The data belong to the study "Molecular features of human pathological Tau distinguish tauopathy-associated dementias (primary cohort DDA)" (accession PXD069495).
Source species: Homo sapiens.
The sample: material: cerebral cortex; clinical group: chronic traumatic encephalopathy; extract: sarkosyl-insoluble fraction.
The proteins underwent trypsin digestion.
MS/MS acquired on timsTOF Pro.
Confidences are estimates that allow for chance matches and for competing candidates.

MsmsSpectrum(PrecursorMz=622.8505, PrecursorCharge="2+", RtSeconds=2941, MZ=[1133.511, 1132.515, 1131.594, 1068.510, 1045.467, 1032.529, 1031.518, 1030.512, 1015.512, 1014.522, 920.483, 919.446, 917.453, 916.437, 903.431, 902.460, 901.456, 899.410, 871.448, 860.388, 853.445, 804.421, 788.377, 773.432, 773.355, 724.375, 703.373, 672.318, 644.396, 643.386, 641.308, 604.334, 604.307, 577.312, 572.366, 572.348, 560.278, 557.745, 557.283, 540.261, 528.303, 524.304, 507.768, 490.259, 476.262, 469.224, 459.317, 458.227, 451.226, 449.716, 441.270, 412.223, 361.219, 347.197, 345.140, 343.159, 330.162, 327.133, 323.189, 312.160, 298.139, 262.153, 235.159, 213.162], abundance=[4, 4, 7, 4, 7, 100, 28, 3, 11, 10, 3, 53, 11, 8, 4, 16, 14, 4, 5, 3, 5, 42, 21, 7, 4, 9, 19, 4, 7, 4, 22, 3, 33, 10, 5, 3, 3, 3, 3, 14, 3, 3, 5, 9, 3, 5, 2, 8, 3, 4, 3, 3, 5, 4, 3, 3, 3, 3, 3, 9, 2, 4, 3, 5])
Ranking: {"LVLDTVNEVSR": "99%"}
Chemical formula: C53H93N15O19; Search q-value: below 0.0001; From protein: Microtubule-actin cross-linking factor 1, isoforms 6/7 (MACF1, O94854); Location: 1744-1754; Species: Homo sapiens; Measured neutral mass: 1243.686 Da; Order taken from the database: S10-R11
Fragment assignments: b2 (213.162); y2 (262.153); internal VNE (343.159); y3 (361.219); b4 (441.270); y8-H2O 2+ (451.226); y4 (490.259); y9-H2O 2+ (507.768); b5-H2O (524.304); y5 (604.307); y6 (703.373); y7 (804.421); y8 (919.446); y9-H2O (1014.522); y9-NH3 (1015.512); y9 (1032.529); y10 (1131.594)